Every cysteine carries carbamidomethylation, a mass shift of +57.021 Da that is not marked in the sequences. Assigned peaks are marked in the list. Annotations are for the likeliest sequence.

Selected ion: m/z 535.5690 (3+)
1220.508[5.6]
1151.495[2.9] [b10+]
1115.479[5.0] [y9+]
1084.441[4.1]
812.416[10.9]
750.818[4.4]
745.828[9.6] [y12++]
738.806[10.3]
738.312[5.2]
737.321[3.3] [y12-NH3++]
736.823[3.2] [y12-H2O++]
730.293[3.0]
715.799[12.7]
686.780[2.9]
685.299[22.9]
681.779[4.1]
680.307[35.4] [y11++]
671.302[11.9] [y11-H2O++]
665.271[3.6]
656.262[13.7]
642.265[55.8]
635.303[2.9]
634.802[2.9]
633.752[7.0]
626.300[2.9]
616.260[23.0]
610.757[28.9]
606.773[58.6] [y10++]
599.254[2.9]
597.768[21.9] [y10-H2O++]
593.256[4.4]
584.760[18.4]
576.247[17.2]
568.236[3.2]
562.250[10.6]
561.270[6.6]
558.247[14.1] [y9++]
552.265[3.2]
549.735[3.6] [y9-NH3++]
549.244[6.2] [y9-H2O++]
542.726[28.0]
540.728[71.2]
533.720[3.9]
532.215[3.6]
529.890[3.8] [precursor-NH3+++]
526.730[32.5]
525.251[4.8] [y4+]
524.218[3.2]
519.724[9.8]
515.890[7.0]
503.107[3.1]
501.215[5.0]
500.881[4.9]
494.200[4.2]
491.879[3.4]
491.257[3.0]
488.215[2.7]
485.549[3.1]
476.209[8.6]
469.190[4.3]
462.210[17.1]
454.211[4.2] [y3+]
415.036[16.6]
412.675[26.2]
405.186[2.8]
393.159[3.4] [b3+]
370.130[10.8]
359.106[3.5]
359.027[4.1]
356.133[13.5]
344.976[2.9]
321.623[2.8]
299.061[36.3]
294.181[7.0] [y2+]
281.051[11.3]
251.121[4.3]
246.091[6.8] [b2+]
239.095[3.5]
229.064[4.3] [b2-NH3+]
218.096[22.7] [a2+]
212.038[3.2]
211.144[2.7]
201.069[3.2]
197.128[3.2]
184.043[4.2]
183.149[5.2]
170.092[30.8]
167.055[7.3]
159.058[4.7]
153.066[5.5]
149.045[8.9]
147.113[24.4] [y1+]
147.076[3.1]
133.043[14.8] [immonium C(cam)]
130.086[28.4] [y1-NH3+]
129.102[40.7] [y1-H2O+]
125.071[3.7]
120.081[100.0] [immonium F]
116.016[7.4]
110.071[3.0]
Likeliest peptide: NMFPPNLVEACFK, carrying a calcium ion in place of two protons (+37.947 Da) at an undetermined site, very likely, 90%

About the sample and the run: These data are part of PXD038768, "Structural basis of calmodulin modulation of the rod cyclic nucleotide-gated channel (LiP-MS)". This sample is of Bos taurus origin. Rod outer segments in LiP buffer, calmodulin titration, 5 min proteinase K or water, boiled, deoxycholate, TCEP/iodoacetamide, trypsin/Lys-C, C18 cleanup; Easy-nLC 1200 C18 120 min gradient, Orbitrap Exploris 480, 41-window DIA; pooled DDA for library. Sample conditions: material: rod outer segment membranes. The protein sample was treated with trypsin for digestion. MS2 spectra: HCD, acquired on Orbitrap Exploris 480.